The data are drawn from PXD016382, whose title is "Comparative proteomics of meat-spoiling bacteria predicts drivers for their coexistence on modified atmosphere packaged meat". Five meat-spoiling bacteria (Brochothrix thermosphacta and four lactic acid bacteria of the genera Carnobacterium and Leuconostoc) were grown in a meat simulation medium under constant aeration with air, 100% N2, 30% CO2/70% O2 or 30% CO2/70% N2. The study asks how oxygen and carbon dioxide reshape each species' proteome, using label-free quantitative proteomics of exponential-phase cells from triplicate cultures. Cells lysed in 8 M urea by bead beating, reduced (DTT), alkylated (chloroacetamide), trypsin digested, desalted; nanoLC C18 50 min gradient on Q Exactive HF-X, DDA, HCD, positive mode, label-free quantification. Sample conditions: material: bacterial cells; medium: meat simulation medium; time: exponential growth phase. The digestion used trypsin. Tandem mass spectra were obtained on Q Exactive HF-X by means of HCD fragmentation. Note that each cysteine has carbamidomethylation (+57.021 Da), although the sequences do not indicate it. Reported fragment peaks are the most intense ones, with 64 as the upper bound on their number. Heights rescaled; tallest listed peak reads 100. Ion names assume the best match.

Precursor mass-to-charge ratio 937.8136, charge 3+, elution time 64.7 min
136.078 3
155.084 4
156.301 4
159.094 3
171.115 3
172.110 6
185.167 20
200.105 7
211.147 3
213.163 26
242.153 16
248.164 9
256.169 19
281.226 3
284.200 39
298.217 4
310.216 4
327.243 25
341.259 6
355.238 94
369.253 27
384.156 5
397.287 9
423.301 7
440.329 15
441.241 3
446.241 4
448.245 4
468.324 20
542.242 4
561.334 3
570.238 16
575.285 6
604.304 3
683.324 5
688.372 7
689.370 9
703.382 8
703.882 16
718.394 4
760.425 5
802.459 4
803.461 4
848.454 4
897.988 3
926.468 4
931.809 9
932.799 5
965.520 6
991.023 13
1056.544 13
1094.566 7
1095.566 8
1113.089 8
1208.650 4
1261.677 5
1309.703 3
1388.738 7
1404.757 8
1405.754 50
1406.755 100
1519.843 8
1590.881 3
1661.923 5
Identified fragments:
y2: 248.164
y4: 448.245
y5: 561.334
y7: 803.461
y11: 1261.677
y15^2: 848.454
y16^2: 897.988
y18^2: 991.023
y19^2: 1056.544
y20^2: 1113.089
b2: 200.105
b4-NH3: 384.156
b5-NH3: 570.238
b6-NH3: 683.324
a2: 172.110
parent-H2O^3: 931.809
immonium Y: 136.078
immonium W: 159.094
Shortlist:
- QASNWLMGEVSAYLNSEKLELAETK, probability 0.90
Precursor mass error: +14.0 ppm | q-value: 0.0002 | Organism: Carnobacterium maltaromaticum | Measured neutral mass: 2810.419 Da
Apparently also in the isolation window: IVAALPTLEYILEQNGK/2 at m/z 936.54, with b2 213.163, b3 284.200, b4 355.238, y4 446.241, b5 468.324, y5 575.285, y6 688.372, y12 1404.757